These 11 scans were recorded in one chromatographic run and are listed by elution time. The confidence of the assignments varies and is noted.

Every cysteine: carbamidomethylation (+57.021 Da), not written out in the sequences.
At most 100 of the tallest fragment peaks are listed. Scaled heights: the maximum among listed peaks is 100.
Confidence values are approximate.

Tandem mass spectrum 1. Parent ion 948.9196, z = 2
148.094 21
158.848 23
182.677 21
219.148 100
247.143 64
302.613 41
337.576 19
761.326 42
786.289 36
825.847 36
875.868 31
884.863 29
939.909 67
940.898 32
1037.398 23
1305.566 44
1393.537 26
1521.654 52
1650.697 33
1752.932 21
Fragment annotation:
a2	219.148
b2	247.143
y13²⁺	761.326
b7	786.289
y14²⁺	825.847
b15²⁺	875.868
precursor-H2O²⁺	939.909
y11	1305.566
y13	1521.654
y14	1650.697
Matches: {"VFESEGDSKNWTSFNK plus a sodium ion in place of a proton (+21.982 Da), site not determined": 0.40, "anything else": 0.60}

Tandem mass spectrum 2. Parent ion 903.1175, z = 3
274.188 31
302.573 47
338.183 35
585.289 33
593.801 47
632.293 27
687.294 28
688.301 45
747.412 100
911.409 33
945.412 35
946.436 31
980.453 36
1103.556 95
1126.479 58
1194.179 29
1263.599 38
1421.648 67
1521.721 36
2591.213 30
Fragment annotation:
y2	274.188
b10-NH3²⁺	585.289
b10²⁺	593.801
b5	632.293
y6	747.412
b8	945.412
b17²⁺	980.453
y9	1103.556
y10	1263.599
y12	1421.648
Matches: {"FRPCAPTDKLVGTCPMQPVYNVR selected as M+1": 0.90}
Monoisotopic mass: 2705.3240 Da
Intensity explained: 58%
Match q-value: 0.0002
Taxon: Aspergillus brasiliensis

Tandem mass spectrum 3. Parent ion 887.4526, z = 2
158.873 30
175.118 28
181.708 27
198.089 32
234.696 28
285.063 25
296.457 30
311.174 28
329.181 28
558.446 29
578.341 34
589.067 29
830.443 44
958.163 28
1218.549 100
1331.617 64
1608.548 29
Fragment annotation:
y1	175.118
b2-H2O	198.089
b3-H2O	311.174
b3	329.181
y7	830.443
y10	1218.549
y11	1331.617
Matches: {"QSLLINCNPETNTLR selected as M+1": 0.90}
Monoisotopic mass: 1771.8887 Da
Intensity explained: 53%
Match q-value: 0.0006
Taxon: Aspergillus brasiliensis

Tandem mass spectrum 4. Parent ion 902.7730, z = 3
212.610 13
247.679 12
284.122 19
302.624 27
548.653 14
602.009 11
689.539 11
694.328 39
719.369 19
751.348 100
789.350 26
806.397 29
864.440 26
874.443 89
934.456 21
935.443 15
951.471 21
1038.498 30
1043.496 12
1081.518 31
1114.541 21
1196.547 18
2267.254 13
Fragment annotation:
int PAD	284.122
y7	719.369
y8	806.397
y9	934.456
b9	1043.496
y10	1081.518
b10	1114.541
Matches: {"AEWGTLHFTAPADVQFQSGEASTVR selected as M+1": 0.90}
Monoisotopic mass: 2704.2881 Da
Intensity explained: 25%
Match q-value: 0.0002
Taxon: Aspergillus brasiliensis

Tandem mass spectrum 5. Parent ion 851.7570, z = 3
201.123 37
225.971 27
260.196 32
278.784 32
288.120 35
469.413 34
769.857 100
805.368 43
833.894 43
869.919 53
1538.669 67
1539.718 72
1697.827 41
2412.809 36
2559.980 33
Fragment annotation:
b2	201.123
y2	260.196
int TAD	288.120
y13²⁺	769.857
y14²⁺	805.368
y15²⁺	833.894
Matches: {"SLTADLTLAGAPCNSYGKDLEDLK selected as M+1": 0.60, "anything else": 0.40}

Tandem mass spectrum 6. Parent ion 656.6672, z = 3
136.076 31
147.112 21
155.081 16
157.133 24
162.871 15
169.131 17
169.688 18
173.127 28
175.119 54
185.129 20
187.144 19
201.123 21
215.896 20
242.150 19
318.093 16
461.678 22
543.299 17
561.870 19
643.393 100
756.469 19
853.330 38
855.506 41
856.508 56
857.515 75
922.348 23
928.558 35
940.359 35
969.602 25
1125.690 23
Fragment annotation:
imm Y	136.076
y1	175.119
int QL	242.150
b8-H2O²⁺	461.678
y6	643.393
y7	756.469
b7	853.330
y8	857.515
b8-H2O	922.348
y9	928.558
b8	940.359
Matches: {"DRSDYTDSVATLGQLLGR selected as M+1": 0.90}
Monoisotopic mass: 1965.9756 Da
Intensity explained: 52%
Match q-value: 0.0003
Taxon: Aspergillus brasiliensis

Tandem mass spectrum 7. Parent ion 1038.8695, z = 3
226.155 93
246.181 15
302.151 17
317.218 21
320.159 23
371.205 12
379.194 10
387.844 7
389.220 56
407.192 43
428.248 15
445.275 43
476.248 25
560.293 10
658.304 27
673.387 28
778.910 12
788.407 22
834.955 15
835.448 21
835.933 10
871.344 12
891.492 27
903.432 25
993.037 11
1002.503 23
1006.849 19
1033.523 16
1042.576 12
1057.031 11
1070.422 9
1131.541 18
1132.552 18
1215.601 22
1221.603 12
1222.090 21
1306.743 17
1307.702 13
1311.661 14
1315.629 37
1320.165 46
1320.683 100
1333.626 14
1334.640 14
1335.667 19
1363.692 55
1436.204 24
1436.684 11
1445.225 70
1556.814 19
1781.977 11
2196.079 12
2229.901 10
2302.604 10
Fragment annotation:
b2	226.155
y2	246.181
y3	317.218
b3-H2O	371.205
int KYS	379.194
b3	389.220
y4-NH3	428.248
y4	445.275
b4	476.248
y11-H2O²⁺	658.304
y6	673.387
y7	788.407
b14²⁺	834.955
b15²⁺	891.492
y8	903.432
y9	1002.503
y10	1131.541
y10 iso1	1132.552
b20²⁺	1221.603
y22-NH3²⁺	1311.661
y11-H2O	1315.629
y22²⁺	1320.165
y11	1333.626
y11 iso1	1334.640
b22²⁺	1335.667
y23²⁺	1363.692
y24-H2O²⁺	1436.204
y24²⁺	1445.225
b15	1781.977
Matches: {"PKYSPIVQELRDELLW(ox)EVDDLDQAVK": 0.90}
Monoisotopic mass: 3113.5921 Da
Error: -1.7 ppm
Intensity explained: 63%
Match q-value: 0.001
Taxon: Aspergillus brasiliensis

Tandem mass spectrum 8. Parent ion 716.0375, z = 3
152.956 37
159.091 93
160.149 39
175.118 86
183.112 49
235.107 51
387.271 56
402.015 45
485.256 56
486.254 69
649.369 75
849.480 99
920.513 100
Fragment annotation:
imm W	159.091
y1	175.118
y3	387.271
y5	649.369
y7	849.480
y8	920.513
Matches: {"LKQQYFWCAASLFDIVR selected as M+1": 0.90}
Monoisotopic mass: 2144.0877 Da
Intensity explained: 60%
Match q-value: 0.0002
Taxon: Aspergillus brasiliensis

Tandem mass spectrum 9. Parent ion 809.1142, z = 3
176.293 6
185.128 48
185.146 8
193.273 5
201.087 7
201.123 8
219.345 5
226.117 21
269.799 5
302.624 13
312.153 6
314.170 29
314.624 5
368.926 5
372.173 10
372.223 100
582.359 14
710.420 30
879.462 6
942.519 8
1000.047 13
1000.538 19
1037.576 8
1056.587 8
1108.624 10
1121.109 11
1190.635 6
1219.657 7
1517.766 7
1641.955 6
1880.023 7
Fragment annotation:
b2	185.128
int AE	201.087
int PQ	226.117
b3	314.170
y3	372.223
y5	582.359
y7	710.420
y19²⁺	1000.047
y20²⁺	1056.587
y11	1108.624
y21²⁺	1121.109
b14	1517.766
Matches: {"LAEIDLTLAQQVAEVVGAPIPQK with a sodium ion in place of a proton (+21.982 Da); the site is not settled": 0.40, "anything else": 0.60}

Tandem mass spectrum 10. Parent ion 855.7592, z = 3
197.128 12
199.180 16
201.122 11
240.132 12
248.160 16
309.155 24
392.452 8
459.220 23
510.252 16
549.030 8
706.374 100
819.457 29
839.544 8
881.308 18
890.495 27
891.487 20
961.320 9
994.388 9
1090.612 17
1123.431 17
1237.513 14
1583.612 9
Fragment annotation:
int PV	197.128
a2	199.180
int SL	201.122
int PAA	240.132
y2	248.160
int PVFD	459.220
y4	510.252
y6	706.374
y7	819.457
b7	881.308
y8	890.495
y17-H2O²⁺	891.487
b8	994.388
y10	1090.612
b9	1123.431
Matches: {"ILEDLEDIEIPAASLAIPVFDTK with an iron(III) ion in place of three protons (+52.911 Da); the site is not settled": 0.40, "anything else": 0.60}

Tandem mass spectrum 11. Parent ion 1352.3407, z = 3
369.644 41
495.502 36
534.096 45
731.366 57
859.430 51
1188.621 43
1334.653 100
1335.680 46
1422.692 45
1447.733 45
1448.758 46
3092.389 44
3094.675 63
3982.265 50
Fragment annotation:
y7	731.366
y8	859.430
y12	1334.653
y13	1447.733
Matches: {"FEAPECLFQPHLVDVDQPGIAELLFNTIQGADVDVR selected as M+2": 0.55, "anything else": 0.45}

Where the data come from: Species sampled: Aspergillus brasiliensis CBS 101740. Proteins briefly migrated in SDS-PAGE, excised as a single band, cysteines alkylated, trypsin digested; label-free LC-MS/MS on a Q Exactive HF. Recorded for this sample: strain: CBS 101740; material: conidia; treatment: untreated control; dose: 0 J/cm2. For digestion, trypsin was used. The measurements were made on Q Exactive HF.